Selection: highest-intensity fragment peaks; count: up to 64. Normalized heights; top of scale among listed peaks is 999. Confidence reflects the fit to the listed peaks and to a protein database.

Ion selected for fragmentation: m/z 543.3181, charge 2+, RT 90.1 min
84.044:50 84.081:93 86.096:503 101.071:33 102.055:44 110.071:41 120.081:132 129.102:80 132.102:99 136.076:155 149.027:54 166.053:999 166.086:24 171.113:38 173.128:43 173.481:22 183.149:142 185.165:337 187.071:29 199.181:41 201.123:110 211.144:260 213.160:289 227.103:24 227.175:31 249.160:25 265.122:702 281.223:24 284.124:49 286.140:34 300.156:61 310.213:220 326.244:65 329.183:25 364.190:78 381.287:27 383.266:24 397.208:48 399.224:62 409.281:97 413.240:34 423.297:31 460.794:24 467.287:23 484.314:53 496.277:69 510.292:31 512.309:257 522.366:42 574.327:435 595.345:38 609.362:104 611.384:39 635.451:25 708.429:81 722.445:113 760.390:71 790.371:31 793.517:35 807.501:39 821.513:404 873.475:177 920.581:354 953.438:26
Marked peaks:
Imm-E-H2O	84.044
Imm-L/I	86.096
Imm-E	102.055
y1	166.053
LG internal	171.113
PL-CO internal	183.149
a2	185.165
GE internal	187.071
LL-CO internal	199.181
y2-CH4SO	201.123
PL internal	211.144
b2	213.160
EP internal	227.103
LL internal	227.175
y2	265.122
GEP internal	284.124
LGE internal	300.156
PLV internal	310.213
b3	326.244
y3	364.190
b4	383.266
LGEP internal	397.208
PLVV internal	409.281
LLGE internal	413.240
a5	484.314
b5	512.309
y5	574.327
b6	609.362
b7	722.445
y7	760.390
a8	793.517
b8	821.513
y8	873.475
b9	920.581
What it could be: {"VLLGEPLVVM(+15.99)": 0.99}
Modifications: oxidation on M10 | Calculated monoisotopic mass: 1084.6202 Da | Intensity explained: 81% | Bonds covered: 8 of 9 | Species: Homo sapiens | Observed mass: 1084.622 Da | Residues the ladder does not order: V1-L2

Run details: The sample under study is from Homo sapiens. Recorded for this sample: run type: fraction series; strain: SK-N-MC expressing HLA-A*02:01; material: cells; health: Ewing sarcoma; treatment: interferon gamma; dose: 100 IU/mL; time: 24 h; extract: HLA class I peptides (bb7.2 immunoprecipitation); fraction: 6. Prep note: protease digestion skipped. Which instrument and fragmentation? Orbitrap Fusion and HCD.